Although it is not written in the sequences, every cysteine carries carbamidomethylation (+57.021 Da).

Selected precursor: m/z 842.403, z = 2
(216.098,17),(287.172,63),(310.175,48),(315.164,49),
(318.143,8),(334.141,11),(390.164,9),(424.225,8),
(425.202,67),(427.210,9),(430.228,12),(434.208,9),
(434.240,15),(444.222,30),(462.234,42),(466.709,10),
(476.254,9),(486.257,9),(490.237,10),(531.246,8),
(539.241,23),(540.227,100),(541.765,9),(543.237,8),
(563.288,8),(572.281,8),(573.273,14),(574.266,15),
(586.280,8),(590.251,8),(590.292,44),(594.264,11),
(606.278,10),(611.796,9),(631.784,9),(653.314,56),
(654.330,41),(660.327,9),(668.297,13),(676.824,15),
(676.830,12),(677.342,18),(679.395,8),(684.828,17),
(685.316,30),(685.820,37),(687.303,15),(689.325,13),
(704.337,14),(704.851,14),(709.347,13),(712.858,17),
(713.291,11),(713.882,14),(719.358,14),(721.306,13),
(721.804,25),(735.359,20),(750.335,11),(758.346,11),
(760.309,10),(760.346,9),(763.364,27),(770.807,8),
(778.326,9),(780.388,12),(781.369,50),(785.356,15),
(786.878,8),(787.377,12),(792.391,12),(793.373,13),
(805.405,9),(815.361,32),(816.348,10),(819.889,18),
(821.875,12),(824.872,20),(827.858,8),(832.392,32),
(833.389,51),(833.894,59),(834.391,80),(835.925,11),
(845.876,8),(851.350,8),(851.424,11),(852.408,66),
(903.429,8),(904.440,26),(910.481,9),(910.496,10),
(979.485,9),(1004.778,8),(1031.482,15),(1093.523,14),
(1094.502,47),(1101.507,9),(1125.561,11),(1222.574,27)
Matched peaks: 216.098 = b3; 287.172 = a4; 310.175 = y2; 315.164 = b4; 425.202 = y3; 434.240 = a5; 444.222 = b5-H2O; 462.234 = b5; 539.241 = y9-NH3^2; 540.227 = y4; 572.281 = b6-H2O; 573.273 = b6-NH3; 590.292 = b6; 611.796 = y10^2; 653.314 = y5; 685.316 = y11^2; 685.820 = y11^2+i; 687.303 = b7-NH3; 704.337 = b7; 763.364 = y13^2; 781.369 = y6; 815.361 = b8-NH3; 832.392 = b8; 833.389 = p-H2O^2; 833.894 = p-NH3^2; 834.391 = y7-H2O; 852.408 = y7; 903.429 = b9; 1031.482 = b10; 1094.502 = y9; 1222.574 = y10
Assignment: TGGVFQNQAQIDN(deam)YK (0.99)
Modified residues: deamidation on N13
Elemental formula: C73H110N20O26
Calculated mass: 1682.7900 Da
Explained intensity: 59%
Backbone bonds with an ion: 12 of 14
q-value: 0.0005
Precursor neutral mass: 1682.791 Da
Order not fixed by the main ion series: T1-G2, Y14-K15

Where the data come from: The sample analysed here came from Flavobacterium sp. F52. The sample: strain: DSM2064 (UW101); material: whole cells; medium: minimal A medium with xyloglucan. Enzymatic digestion was performed using trypsin. MS used: Orbitrap Fusion.